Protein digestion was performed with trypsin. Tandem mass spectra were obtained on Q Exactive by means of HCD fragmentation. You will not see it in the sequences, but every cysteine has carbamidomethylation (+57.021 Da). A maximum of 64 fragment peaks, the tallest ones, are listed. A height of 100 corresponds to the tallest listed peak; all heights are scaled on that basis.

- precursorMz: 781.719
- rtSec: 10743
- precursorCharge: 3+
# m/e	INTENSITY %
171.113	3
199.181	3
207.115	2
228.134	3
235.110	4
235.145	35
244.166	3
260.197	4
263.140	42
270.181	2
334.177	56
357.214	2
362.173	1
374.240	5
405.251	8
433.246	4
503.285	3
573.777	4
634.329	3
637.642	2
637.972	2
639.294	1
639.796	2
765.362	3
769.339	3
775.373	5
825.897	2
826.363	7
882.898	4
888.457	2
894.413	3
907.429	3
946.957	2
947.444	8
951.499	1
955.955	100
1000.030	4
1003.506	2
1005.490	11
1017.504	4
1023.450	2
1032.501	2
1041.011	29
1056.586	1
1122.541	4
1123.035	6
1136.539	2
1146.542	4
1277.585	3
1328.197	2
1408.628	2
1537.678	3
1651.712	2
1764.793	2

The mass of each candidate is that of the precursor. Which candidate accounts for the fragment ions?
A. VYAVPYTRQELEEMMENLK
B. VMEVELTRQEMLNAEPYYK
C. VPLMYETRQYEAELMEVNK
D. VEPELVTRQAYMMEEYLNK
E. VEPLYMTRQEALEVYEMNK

VYAVPYTRQELEEMMENLK, option A. The b and y ion matches total 18 for A, 2 for B, 1 for C, 2 for D and 1 for E.

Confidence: high
Ion assignments: 955.96 -> y15++; 334.18 -> b3; 263.14 -> b2; 235.15 -> a2; 1041.01 -> y17++; 1005.49 -> y16++; 947.44 -> y15-NH3++; 405.25 -> a4; 1123.04 -> y18++ 13C; 374.24 -> y3; 775.37 -> y12++; 1122.54 -> y18++; 235.11 -> YA internal; 433.25 -> b4; 260.20 -> y2; 894.41 -> y7; 765.36 -> y6; 503.29 -> y4; 907.43 -> y14++; 228.13 -> NL internal; 634.33 -> y5; 171.11 -> AV internal; 1023.45 -> y8; 357.21 -> y3-NH3; 946.96 -> y15-H2O++; 1032.50 -> y17-NH3++; 825.90 -> y13++; 1136.54 -> y9; 207.12 -> YA-CO internal; 362.17 -> PYT internal